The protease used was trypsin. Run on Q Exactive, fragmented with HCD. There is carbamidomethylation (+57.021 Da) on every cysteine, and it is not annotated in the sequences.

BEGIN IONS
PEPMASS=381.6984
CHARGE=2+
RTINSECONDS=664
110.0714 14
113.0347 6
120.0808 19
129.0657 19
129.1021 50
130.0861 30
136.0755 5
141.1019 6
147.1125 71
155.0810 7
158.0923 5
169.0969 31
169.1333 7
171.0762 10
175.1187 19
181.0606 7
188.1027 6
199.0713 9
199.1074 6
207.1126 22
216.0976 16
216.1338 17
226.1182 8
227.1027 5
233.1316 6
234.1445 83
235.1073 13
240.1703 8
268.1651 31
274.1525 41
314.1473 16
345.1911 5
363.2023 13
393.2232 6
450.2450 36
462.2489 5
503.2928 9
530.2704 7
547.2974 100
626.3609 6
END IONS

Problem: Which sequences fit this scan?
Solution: TNPGAFR - strong

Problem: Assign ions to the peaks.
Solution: 175.1187 is y1; 393.2232 is y3; 450.2450 is y4; 547.2974 is y5; 274.1525 is y5++; 216.0976 is b2; 158.0923 is y1-NH3; 530.2704 is y5-NH3; 199.0713 is b2-NH3; 188.1027 is a2; 226.1182 is internal-PGA; 120.0808 is imm. F

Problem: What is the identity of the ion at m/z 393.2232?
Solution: Peak m/z 393.2232 -> y3: the last 3 residues (AFR), charge 1+.

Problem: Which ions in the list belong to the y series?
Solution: y1, y3, y4 and y5.